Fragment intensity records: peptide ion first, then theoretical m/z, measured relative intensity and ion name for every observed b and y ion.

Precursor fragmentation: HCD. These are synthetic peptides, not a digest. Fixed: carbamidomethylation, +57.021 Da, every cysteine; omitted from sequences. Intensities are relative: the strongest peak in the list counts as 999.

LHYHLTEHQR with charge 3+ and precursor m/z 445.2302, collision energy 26
175.119		51 (y1)
220.622		72 (y3++)
251.150		412 (b2)
276.140		51 (b4++)
285.143		21 (y4++)
303.178		62 (y2)
332.682		51 (b5++)
335.667		103 (y5++)
383.206		82 (b6++)
392.209		93 (y6++)
414.214		134 (b3)
440.236		165 (y3)
447.727		21 (b7++)
460.738		247 (y7++)
542.270		999 (y8++)
551.273		144 (b4)
569.279		154 (y4)
580.286		10 (b9++)
610.800		268 (y9++)
664.357		10 (b5)
670.327		237 (y5)
765.404		21 (b6)
783.411		175 (y6)
920.470		21 (y7)

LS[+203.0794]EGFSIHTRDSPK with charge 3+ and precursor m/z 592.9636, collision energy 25
147.113		20 (y1)
244.166		350 (y2)
331.198		330 (y3)
520.778		60 (y9++)
594.312		160 (y10++)
602.326		30 (y5)
622.823		879 (y11++)
666.333		50 (b10++)
687.344		999 (y12++)
703.373		140 (y6)
723.847		230 (b11++)
840.432		290 (y7)
953.516		50 (y8)
1040.548		110 (y9)
1187.617		30 (y10)
1331.659		130 (b10)

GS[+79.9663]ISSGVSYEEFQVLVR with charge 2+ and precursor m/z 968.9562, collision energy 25
175.119		190 (y1)
274.187		140 (y2)
387.271		270 (y3)
486.340		60 (y4)
614.398		110 (y5)
761.467		160 (y6)
800.404		140 (y14++)
856.946		50 (y15++)
890.509		150 (y7)
1019.552		360 (y8)
1182.615		360 (y9)
1269.647		999 (y10)
1368.716		90 (y11)
1425.737		190 (y12)
1512.769		110 (y13)
1599.801		50 (y14)

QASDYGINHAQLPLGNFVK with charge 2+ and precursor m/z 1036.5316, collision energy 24
147.113		100 (y1)
200.103		70 (b2)
246.181		60 (y2)
393.250		200 (y3)
402.162		90 (b4)
507.293		280 (y4)
564.314		999 (y5)
565.225		150 (b5)
622.247		130 (b6)
677.398		390 (y6)
735.331		240 (b7)
754.423		130 (y14++)
774.451		759 (y7)
783.389		40 (b15++)
835.954		669 (y15++)
840.410		40 (b16++)
849.374		100 (b8)
887.535		170 (y8)
893.468		140 (y16++)
936.984		919 (y17++)
963.479		210 (b18++)
972.502		500 (y18++)
986.433		130 (b9)
1015.594		280 (y9)
1057.470		130 (b10)
1086.631		260 (y10)
1185.528		170 (b11)
1223.690		539 (y11)
1298.612		390 (b12)
1337.732		430 (y12)
1395.665		80 (b13)
1507.838		360 (y14)
1508.749		260 (b14)
1565.771		40 (b15)
1670.901		70 (y15)
1826.882		100 (b17)
1872.960		90 (y17)

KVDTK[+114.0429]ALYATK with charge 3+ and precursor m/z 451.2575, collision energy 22
147.113		170 (y1)
228.171		30 (b2)
241.634		60 (y4++)
248.160		100 (y2)
298.176		80 (y5++)
319.198		240 (y3)
333.695		50 (y6++)
343.198		130 (b3)
343.695		320 (b5++)
379.214		360 (b6++)
435.756		330 (b7++)
444.245		90 (b4)
454.764		130 (y7++)
482.261		999 (y4)
505.287		190 (y8++)
517.287		70 (b8++)
552.806		40 (b9++)
562.801		70 (y9++)
595.345		659 (y5)
603.330		70 (b10++)
612.335		120 (y10++)
666.382		669 (y6)
686.383		130 (b5)
757.420		170 (b6)
870.504		50 (b7)

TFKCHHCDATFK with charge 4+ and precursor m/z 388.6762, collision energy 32
147.113		999 (y1)
189.113		30 (b3++)
198.118		20 (y3++)
249.123		160 (b2)
271.127		20 (b6+++)
294.181		769 (y2)
339.152		40 (y8+++)
362.813		260 (b8+++)
371.165		80 (y6++)
377.218		30 (b3)
395.229		420 (y3)
406.187		90 (b6++)
439.695		160 (y7++)
466.266		230 (y4)
484.217		70 (y11+++)
486.202		50 (b7++)
508.224		80 (y8++)
537.249		50 (b4)
543.716		490 (b8++)
579.234		240 (b9++)
581.293		130 (y5)
588.240		210 (y9++)
652.287		130 (y10++)
674.308		70 (b5)
741.324		200 (y6)
811.367		30 (b6)
878.383		120 (y7)
1015.441		30 (y8)
1157.462		20 (b9)

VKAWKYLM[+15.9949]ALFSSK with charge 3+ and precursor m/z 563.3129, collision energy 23
228.171		250 (b2)
695.365		83 (y11++)
730.884		999 (y12++)

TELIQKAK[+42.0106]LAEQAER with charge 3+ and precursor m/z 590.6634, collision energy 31
175.119		100 (y1)
231.098		919 (b2)
304.162		10 (y2)
344.182		260 (b3)
352.172		20 (y6++)
375.199		80 (y3)
457.266		20 (b4)
477.785		10 (b8++)
503.257		200 (y4)
585.324		40 (b5)
593.333		400 (y10++)
632.300		290 (y5)
657.362		330 (y11++)
703.337		519 (y6)
713.904		490 (y12++)
770.446		999 (y13++)
784.456		40 (b7)
816.421		380 (y7)
834.968		70 (y14++)
954.562		50 (b8)
986.527		230 (y8)
1057.564		410 (y9)
1067.646		10 (b9)
1185.659		190 (y10)
1313.717		50 (y11)

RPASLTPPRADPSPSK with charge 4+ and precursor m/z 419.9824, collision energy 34
147.113		320 (y1)
166.102		10 (y3++)
234.145		170 (y2)
254.161		120 (b2)
263.161		20 (b5++)
313.685		150 (b6++)
325.198		130 (b3)
331.198		769 (y3)
351.189		90 (y10+++)
412.230		799 (b4)
418.230		120 (y4)
477.754		240 (y9++)
515.282		859 (y5)
525.314		999 (b5)
526.280		669 (y10++)
576.804		90 (y11++)
581.820		100 (b11++)
626.362		110 (b6)
954.500		90 (y9)

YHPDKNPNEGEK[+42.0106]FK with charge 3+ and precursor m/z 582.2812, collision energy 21
301.130		370 (b2)
495.748		20 (y8++)
616.817		10 (y10++)
650.351		10 (y5)
722.857		999 (y12++)
990.489		10 (y8)

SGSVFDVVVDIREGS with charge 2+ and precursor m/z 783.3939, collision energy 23
106.050		10 (y1)
145.061		20 (b2)
232.093		140 (b3)
292.114		50 (y3)
331.161		240 (b4)
448.215		430 (y4)
478.230		150 (b5)
561.299		350 (y5)
593.257		260 (b6)
618.317		40 (y11++)
637.841		30 (b12++)
667.851		20 (y12++)
676.326		659 (y6)
692.325		440 (b7)
702.362		60 (b13++)
711.367		10 (y13++)
730.873		100 (b14++)
775.394		859 (y7)
791.393		320 (b8)
874.463		999 (y8)
890.462		170 (b9)
973.531		290 (y9)
1005.489		90 (b10)
1088.558		480 (y10)
1118.573		90 (b11)
1235.627		519 (y11)
1274.674		80 (b12)
1334.695		30 (y12)

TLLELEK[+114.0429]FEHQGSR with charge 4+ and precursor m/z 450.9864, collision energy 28
175.119		20 (y1)
215.139		599 (b2)
262.151		10 (y2)
292.649		70 (y5++)
319.172		100 (y3)
328.223		40 (b3)
357.170		30 (y6++)
368.184		10 (y8+++)
411.199		20 (y9+++)
430.704		160 (y7++)
447.231		130 (y4)
448.893		120 (y10+++)
457.266		50 (b4)
529.602		340 (y12+++)
551.773		360 (y8++)
567.297		30 (y13+++)
570.350		10 (b5)
584.290		110 (y5)
616.294		330 (y9++)
672.836		999 (y10++)
713.333		50 (y6)
737.358		490 (y11++)
793.900		60 (y12++)
860.401		90 (y7)
1102.539		10 (y8)

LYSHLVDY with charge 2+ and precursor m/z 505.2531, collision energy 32
182.081		999 (y1)
277.155		80 (b2)
297.108		619 (y2)
501.246		719 (b4)
614.330		589 (b5)
646.320		100 (y5)
713.398		220 (b6)
733.352		260 (y6)
828.425		400 (b7)
896.415		160 (y7)